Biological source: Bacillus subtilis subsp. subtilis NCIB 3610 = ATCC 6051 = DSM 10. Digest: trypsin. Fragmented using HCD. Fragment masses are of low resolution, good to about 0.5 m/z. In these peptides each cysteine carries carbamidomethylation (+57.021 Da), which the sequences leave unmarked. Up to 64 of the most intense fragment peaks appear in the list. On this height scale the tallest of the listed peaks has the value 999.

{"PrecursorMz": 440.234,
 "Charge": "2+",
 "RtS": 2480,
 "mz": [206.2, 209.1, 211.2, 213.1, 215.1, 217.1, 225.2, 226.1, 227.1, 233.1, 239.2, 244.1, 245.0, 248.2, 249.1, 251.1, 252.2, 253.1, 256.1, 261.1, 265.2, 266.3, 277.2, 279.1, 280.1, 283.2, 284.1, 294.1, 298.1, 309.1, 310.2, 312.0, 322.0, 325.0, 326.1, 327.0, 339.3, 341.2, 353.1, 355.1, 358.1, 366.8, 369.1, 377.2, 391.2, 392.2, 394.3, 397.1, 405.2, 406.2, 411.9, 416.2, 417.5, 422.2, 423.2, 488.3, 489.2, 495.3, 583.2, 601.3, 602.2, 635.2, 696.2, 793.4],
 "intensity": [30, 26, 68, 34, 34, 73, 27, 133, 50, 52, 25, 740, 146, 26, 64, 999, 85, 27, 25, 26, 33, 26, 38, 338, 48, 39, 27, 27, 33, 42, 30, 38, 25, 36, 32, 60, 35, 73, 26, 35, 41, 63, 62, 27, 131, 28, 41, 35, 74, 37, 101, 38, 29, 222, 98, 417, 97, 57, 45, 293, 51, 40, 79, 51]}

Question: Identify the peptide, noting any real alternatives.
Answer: DYLPFPK (confidence 99%)

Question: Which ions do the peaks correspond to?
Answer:
226.1: y2-H2O
244.1: y2
251.1: a2
261.1: b2-H2O
279.1: b2
391.2: y3
488.3: y4
601.3: y5
602.2: y5 isotope

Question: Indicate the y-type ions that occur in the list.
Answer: y2, y3, y4 and y5.

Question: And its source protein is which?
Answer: Long-chain-fatty-acid--CoA ligase (lcfA, P94547), residues 154 to 160.